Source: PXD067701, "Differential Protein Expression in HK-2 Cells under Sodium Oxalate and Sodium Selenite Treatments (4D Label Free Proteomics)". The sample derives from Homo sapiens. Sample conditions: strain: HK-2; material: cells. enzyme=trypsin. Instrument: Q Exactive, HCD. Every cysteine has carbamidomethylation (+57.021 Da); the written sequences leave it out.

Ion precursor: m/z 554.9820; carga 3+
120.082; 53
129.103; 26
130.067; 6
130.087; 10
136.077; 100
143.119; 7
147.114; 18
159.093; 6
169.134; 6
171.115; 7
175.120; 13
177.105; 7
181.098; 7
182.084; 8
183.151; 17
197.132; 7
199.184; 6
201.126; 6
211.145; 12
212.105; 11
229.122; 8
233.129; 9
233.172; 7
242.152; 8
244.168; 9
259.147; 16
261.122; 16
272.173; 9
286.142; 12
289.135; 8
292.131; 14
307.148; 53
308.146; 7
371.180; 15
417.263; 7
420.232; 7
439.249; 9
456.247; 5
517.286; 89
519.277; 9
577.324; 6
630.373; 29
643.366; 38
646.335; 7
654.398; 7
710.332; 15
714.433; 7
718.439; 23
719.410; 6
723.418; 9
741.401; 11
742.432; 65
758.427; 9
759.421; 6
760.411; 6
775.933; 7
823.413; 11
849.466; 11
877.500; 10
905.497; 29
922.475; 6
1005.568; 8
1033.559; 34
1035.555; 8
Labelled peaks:
147.11,y1 +K
307.15,y2 +C
420.23,y3 +I
517.29,y4 +P
259.15,y4^2+
630.37,y5 +L
758.43,y6 +Q
417.26,b3 +IFR
643.37,b5 +PE
742.43,b6 +V
905.50,b7 +Y
1033.56,b8 +Q
129.10,y1-H2O
130.09,y1-NH3
289.14,y2-H2O
741.40,y6-NH3
714.43,a6
877.50,a7
1005.57,a8
183.15,LP-CO internal
201.13,EV-CO internal
211.15,LP internal
229.12,EV internal
242.15,QL internal
292.13,YQ internal
371.18,PIC internal
120.08,immonium F
136.08,immonium Y
Possible sequences:
* IFRPEVYQLPICK, 0.99
PTMs: only the fixed ones
Chemical formula: C78H123N19O19S
Species: Homo sapiens
Cleavage: one end was not made by the enzyme
Order not shown by the fragments: I1-R3, P4-E5